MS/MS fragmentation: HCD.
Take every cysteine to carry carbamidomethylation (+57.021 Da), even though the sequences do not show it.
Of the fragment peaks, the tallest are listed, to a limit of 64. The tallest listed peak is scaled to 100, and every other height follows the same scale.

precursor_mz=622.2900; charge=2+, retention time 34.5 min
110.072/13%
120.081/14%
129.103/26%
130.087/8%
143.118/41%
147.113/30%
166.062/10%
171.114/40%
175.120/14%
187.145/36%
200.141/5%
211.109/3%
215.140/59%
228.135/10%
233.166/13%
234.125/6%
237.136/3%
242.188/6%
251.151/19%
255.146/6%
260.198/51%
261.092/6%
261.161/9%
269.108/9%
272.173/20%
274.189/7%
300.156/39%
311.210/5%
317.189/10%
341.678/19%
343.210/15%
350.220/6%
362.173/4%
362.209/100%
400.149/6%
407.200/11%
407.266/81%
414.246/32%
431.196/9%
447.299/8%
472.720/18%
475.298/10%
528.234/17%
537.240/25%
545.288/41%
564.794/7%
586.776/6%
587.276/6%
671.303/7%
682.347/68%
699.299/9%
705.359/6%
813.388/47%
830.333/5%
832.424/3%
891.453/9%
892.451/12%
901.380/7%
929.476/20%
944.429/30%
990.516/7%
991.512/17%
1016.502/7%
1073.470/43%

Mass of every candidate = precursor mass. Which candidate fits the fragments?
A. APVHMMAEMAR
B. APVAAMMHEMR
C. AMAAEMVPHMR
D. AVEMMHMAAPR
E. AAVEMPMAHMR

Best fit: D
Matched b and y ions by option: 2 for A, 2 for B, 2 for C, 20 for D and 2 for E.

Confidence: strong, 90%
Fragment matches:
mz,ion
110.072,H immonium
143.118,a2
171.114,b2
175.120,y1
255.146,y2-17
261.092,internal EM
269.108,internal MH
272.173,y2
300.156,b3
341.678,y6^2
343.210,y3
400.149,internal MMH
407.200,y7^2
414.246,y4
431.196,b4
472.720,y8^2
528.234,y9-18^2
537.240,y9^2
545.288,y5
586.776,y10^2
587.276,y10^2 iso1
671.303,a6
682.347,y6
699.299,b6
813.388,y7
830.333,b7
901.380,b8
944.429,y8
1073.470,y9